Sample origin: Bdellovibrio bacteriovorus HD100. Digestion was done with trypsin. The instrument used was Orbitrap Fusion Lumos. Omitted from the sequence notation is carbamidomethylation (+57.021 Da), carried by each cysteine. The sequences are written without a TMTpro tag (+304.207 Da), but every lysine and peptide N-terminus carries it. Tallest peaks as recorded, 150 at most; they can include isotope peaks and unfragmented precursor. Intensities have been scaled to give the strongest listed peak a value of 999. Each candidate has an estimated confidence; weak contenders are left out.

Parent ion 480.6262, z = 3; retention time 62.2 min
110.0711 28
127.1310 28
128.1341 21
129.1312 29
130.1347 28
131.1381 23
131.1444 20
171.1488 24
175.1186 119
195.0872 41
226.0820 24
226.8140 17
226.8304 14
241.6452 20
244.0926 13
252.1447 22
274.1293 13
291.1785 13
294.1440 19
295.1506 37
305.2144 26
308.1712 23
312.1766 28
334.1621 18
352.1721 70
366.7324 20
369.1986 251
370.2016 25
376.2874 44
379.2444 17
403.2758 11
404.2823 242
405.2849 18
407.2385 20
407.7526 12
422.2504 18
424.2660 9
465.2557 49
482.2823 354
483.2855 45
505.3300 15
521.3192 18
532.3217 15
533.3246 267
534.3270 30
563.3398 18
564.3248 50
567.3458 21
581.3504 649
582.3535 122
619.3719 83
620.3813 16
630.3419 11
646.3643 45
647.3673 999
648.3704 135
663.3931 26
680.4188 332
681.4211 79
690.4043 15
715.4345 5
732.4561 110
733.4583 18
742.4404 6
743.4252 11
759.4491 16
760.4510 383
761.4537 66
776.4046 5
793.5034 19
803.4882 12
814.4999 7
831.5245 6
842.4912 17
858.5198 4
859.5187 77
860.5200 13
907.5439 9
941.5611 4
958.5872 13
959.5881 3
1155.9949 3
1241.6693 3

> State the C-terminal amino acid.
Residue: arginine (R).

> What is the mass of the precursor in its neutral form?
1438.857 Da. Working: subtract the proton mass 1.00728 from the m/z, then multiply by 3.

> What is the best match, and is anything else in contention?
1) VENIVVLGHR: 0.99

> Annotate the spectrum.
| m/z | ion |
|---|---|
| 110.0711 | immonium H |
| 127.1310 | tag reporter |
| 128.1341 | tag reporter |
| 129.1312 | tag reporter |
| 130.1347 | tag reporter |
| 131.1381 | tag reporter |
| 131.1444 | tag reporter |
| 175.1186 | y1 |
| 195.0872 | int(GH) |
| 226.0820 | int(EN-H2O) |
| 241.6452 | y4++ |
| 244.0926 | int(EN) |
| 291.1785 | y5++ |
| 295.1506 | y2-NH3 |
| 305.2144 | tag ion |
| 308.1712 | int(LGH) |
| 312.1766 | y2 |
| 352.1721 | y3-NH3 |
| 369.1986 | y3 |
| 370.2016 | y3 M+1 |
| 376.2874 | a1 |
| 404.2823 | b1 |
| 405.2849 | b1 M+1 |
| 407.2385 | int(VLGH) |
| 465.2557 | y4-NH3 |
| 482.2823 | y4 |
| 483.2855 | y4 M+1 |
| 505.3300 | a2 |
| 533.3246 | b2 |
| 534.3270 | b2 M+1 |
| 564.3248 | y5-NH3 |
| 581.3504 | y5 |
| 582.3535 | y5 M+1 |
| 619.3719 | a3 |
| 630.3419 | b3-NH3 |
| 647.3673 | b3 |
| 648.3704 | b3 M+1 |
| 663.3931 | y6-NH3 |
| 680.4188 | y6 |
| 681.4211 | y6 M+1 |
| 732.4561 | a4 |
| 733.4583 | a4 M+1 |
| 742.4404 | b4-H2O |
| 743.4252 | b4-NH3 |
| 760.4510 | b4 |
| 761.4537 | b4 M+1 |
| 793.5034 | y7 |
| 831.5245 | a5 |
| 842.4912 | b5-NH3 |
| 859.5187 | b5 |
| 860.5200 | b5 M+1 |
| 907.5439 | y8 |
| 941.5611 | b6-NH3 |
| 958.5872 | b6 |
| 959.5881 | b6 M+1 |

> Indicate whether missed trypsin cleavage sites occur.
Zero.

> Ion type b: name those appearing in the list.
b1, b2, b3, b4, b5 and b6.

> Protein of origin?
Carbonic anhydrase (cah, Q6MKW8), residues 121 to 130.